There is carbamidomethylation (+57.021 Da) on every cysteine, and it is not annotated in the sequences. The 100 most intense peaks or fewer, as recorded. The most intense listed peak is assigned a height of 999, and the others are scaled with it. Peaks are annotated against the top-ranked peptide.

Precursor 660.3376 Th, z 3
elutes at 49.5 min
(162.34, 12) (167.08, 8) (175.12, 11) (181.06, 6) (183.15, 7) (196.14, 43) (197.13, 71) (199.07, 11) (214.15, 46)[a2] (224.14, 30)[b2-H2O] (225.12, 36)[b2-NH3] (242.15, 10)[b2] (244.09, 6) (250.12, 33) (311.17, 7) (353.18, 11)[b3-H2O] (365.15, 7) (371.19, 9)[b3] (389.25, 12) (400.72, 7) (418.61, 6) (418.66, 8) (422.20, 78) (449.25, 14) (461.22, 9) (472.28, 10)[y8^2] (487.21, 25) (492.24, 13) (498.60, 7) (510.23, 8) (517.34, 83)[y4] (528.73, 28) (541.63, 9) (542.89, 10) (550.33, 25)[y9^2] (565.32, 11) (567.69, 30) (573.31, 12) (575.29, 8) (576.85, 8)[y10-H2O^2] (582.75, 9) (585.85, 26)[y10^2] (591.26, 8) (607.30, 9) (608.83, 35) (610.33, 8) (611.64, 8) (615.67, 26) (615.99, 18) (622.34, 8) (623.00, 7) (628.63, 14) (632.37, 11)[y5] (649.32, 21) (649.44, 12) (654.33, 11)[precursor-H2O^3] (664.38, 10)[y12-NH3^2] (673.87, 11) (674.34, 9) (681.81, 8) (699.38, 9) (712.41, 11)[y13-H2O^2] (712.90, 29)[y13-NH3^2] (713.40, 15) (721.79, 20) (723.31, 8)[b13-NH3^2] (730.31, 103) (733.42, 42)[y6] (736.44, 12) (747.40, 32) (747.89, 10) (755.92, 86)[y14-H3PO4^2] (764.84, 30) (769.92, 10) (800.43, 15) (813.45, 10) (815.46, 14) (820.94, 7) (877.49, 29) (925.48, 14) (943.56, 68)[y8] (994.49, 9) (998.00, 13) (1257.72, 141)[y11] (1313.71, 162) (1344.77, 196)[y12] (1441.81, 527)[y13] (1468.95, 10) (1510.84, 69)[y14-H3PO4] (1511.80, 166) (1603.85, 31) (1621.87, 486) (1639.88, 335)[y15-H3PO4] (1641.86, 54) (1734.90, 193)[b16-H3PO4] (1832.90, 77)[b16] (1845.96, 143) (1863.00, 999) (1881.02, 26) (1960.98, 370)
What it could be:
1) QLES[Phospho]PSSARPLTDTLRK (very high, 98%)
Modifications: phosphorylation on S4; Chemical formula: C80H140N25O31P; Monoisotopic mass: 1977.9885 Da; Precursor error: +1.3 ppm; Cleavages seen: 12 of 16; Protein match: Contactin-associated protein 1-like (LOC113046852, A0A6P6JUZ7); Location: 1278-1294; Order not shown by the fragments: Q1-L2, P10-L11, T14-R16

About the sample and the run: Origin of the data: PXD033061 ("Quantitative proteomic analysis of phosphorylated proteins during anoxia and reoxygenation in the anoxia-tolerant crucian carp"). The specimen is from Carassius carassius. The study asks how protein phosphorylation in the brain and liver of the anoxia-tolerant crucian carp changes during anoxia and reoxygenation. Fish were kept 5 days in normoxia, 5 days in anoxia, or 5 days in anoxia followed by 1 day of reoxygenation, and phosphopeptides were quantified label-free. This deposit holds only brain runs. The digest was prepared with trypsin. Instrument for these spectra: Q Exactive.